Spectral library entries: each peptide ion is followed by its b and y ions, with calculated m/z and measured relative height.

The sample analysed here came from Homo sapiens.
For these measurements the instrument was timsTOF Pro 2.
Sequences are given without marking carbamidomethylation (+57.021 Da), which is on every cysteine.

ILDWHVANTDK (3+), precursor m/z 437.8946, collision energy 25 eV
599.796 <100> <y10^2+>,
543.254 <86> <y9^2+>,
647.336 <86> <y6>,
485.741 <75> <y8^2+>,
784.395 <73> <y7>,
392.701 <67> <y7^2+>,
477.230 <62> <y4>,
949.489 <42> <b8>,
342.202 <39> <b3>,
1085.501 <38> <y9>,
970.474 <33> <y8>,
665.341 <25> <b5>,
1050.537 <21> <b9>,
548.267 <19> <y5>

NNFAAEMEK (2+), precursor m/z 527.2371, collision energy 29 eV
825.381 <100> <y7>,
678.313 <68> <y6>,
607.276 <66> <y5>,
407.196 <63> <y3>,
376.162 <54> <b3>,
276.155 <45> <y2>,
939.424 <42> <y8>,
778.319 <40> <b7>,
518.236 <36> <b5>,
536.238 <22> <y4>

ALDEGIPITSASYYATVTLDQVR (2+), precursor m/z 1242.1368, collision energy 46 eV
599.304 <100> <b6>,
486.219 <63> <b5>,
1486.754 <63> <y13>,
731.405 <61> <y6>,
402.246 <55> <y3>,
517.273 <54> <y4>,
1155.589 <45> <b12>,
809.440 <43> <b8>,
630.357 <41> <y5>,
830.473 <38> <y7>,
910.488 <33> <b9>,
1674.833 <29> <y15>,
997.520 <28> <b10>,
1002.558 <26> <y9>,
1068.557 <24> <b11>,
1552.753 <24> <b15>

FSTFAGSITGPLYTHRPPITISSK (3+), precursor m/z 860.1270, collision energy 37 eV
1013.060 <100> <y19^2+>,
483.224 <62> <b4>,
235.108 <48> <b2>,
535.309 <41> <y5>,
884.491 <40> <y16^2+>,
1048.579 <40> <y20^2+>,
833.967 <37> <y15^2+>,
912.446 <35> <b9>,
618.857 <33> <y11^2+>,
805.457 <32> <y14^2+>,
554.261 <30> <b5>,
1172.637 <30> <y22^2+>,
336.155 <29> <b3>,
969.468 <26> <b10>,
1173.118 <25> <b22^2+>,
1122.113 <24> <y21^2+>,
984.549 <24> <y18^2+>,
1135.658 <20> <y10>,
811.398 <20> <b8>,
1666.927 <20> <y15>,
1216.153 <19> <y23^2+>,
941.033 <17> <y17^2+>,
1342.668 <12> <b13>,
842.498 <10> <y8>,
611.282 <6> <b6>,
698.314 <6> <b7>,
1236.706 <5> <y11>

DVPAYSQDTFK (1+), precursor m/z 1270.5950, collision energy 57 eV
1056.500 <100> <y9>,
1155.568 <88> <y10>,
761.346 <79> <b7>,
510.256 <78> <y4>,
876.373 <77> <b8>,
546.256 <69> <b5>,
312.155 <59> <b3>,
725.346 <59> <y6>,
395.229 <40> <y3>,
638.314 <37> <y5>,
1124.490 <30> <b10>,
888.410 <26> <y7>,
977.421 <12> <b9>

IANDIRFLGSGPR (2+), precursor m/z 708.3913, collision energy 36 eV
416.225 <100> <y4>,
272.172 <61> <y2>,
586.331 <61> <y6>,
1144.611 <61> <b11>,
473.247 <59> <y5>,
733.399 <42> <y7>,
830.452 <39> <b7>,
1000.557 <38> <b9>

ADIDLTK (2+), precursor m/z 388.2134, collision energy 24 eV
476.271 <100> <y4>,
589.356 <60> <y5>,
704.383 <57> <y6>,
361.245 <15> <y3>,
415.182 <14> <b4>,
248.160 <12> <y2>

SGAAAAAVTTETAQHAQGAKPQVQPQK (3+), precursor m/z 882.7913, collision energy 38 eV
1145.101 <100> <y22^2+>,
640.359 <83> <y12^2+>,
700.362 <82> <b9>,
808.437 <73> <y15^2+>,
500.246 <69> <b7>,
974.006 <61> <y18^2+>,
1074.046 <58> <b23^2+>,
372.224 <57> <y3>,
1109.582 <55> <y21^2+>,
358.172 <52> <b5>,
287.135 <50> <b4>,
1024.530 <49> <y19^2+>,
1074.064 <49> <y20^2+>,
1438.692 <47> <b16>,
1024.511 <44> <b22^2+>,
1180.620 <42> <y23^2+>,
708.889 <39> <y13^2+>,
599.315 <38> <b8>,
1216.138 <38> <y24^2+>,
772.918 <38> <y14^2+>,
1138.075 <37> <b24^2+>,
930.453 <35> <b11>,
824.462 <30> <y7>,
923.482 <23> <y17^2+>,
801.410 <22> <b10>,
500.283 <21> <y4>,
1251.657 <21> <y25^2+>,
727.410 <19> <y6>,
429.209 <9> <b6>

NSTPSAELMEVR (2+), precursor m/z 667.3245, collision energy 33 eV
1031.519 <100> <y9>,
776.397 <55> <y6>,
647.354 <43> <y5>,
847.434 <42> <y7>,
403.230 <33> <y3>,
274.187 <32> <y2>,
303.130 <30> <b3>,
534.270 <24> <y4>,
934.466 <22> <y8>,
687.294 <21> <b7>,
800.378 <18> <b8>,
1132.567 <17> <y10>,
1219.599 <12> <y11>

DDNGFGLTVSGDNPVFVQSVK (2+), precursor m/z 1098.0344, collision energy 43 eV
333.213 <100> <y3>,
461.272 <97> <y4>,
560.340 <71> <y5>,
903.530 <56> <y8>,
1276.653 <50> <y12>,
606.215 <48> <b6>,
707.409 <35> <y6>,
246.181 <28> <y2>,
1476.769 <13> <y14>